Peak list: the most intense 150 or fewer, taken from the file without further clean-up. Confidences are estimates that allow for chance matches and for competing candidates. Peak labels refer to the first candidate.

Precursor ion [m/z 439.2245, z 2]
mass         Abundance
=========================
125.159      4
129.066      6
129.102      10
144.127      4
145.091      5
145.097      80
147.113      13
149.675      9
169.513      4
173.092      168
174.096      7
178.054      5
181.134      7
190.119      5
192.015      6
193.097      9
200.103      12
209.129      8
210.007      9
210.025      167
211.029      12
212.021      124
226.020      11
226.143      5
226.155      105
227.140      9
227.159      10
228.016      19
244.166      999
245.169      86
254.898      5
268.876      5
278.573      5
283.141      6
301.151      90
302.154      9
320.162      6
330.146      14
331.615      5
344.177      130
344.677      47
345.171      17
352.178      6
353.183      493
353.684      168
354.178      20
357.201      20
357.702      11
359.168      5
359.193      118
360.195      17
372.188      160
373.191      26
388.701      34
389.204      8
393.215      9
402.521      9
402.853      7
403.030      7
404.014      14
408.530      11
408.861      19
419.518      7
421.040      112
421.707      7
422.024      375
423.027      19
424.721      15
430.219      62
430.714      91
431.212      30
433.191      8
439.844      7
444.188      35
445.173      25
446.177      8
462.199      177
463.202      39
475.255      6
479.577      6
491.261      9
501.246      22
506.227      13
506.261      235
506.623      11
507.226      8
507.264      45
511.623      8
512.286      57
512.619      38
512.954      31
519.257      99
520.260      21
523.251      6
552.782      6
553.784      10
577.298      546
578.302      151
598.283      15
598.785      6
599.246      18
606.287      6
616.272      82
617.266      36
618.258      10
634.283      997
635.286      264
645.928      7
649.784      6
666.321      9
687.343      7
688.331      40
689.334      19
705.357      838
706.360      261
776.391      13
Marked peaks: 147.113: y(1) +K, 244.166: y(2) +P, 359.193: y(3) +D, 506.261: y(4) +F, 577.298: y(5) +A, 705.357: y(6) +Q, 353.183: y(6)^2+, 776.391: y(7) +A, 388.701: y(7)^2+, 173.092: b(2) +TA, 301.151: b(3) +Q, 372.188: b(4) +A, 519.257: b(5) +F, 634.283: b(6) +D, 129.102: y(1)-H2O, 226.155: y(2)-H2O, 227.140: y(2)-NH3, 687.343: y(6)-H2O, 688.331: y(6)-NH3, 344.177: y(6)-H2O^2+, 283.141: b(3)-H2O, 354.178: b(4)-H2O, 501.246: b(5)-H2O, 616.272: b(6)-H2O, 145.097: a(2), 491.261: a(5), 606.287: a(6), 430.219: prec-H2O^2+, 430.714: prec-NH3^2+, 200.103: internal AQ, 462.199: internal QAFD, 174.096: b(2) iso1, 227.159: y(2)-H2O iso1, 245.169: y(2) iso1, 302.154: b(3) iso1, 344.677: y(6)-H2O^2+ iso1, 353.684: y(6)^2+ iso1, 360.195: y(3) iso1, 373.191: b(4) iso1, 389.204: y(7)^2+ iso1, 431.212: prec-NH3^2+ iso1, 463.202: internal QAFD iso1, 507.264: y(4) iso1, 520.260: b(5) iso1, 578.302: y(5) iso1, 635.286: b(6) iso1, 689.334: y(6)-NH3 iso1, 706.360: y(6) iso1
Suggested sequence: TAQAFDPK (0.99)
Modified residues: none
Formula: C39H60N10O13
Backbone bonds with an ion: 7 of 7
Protein match: Alkyl hydroperoxide reductase C (ahpC, P0A0B5)
Protein positions: 12-19
Protein's organism: Staphylococcus aureus
Measured neutral mass: 876.434 Da

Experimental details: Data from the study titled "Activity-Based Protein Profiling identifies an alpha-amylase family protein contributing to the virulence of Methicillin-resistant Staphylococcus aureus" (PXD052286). The sample derives from Staphylococcus aureus. Sample details: strain: USA300 JE2; material: cells; medium: tryptic soy agar with 100 mM MgCl2; time: 24 h growth; extract: streptavidin enrichment of probe-labelled proteins. Protein cleavage by trypsin. Acquisition details: instrument LTQ Orbitrap, fragmentation CID.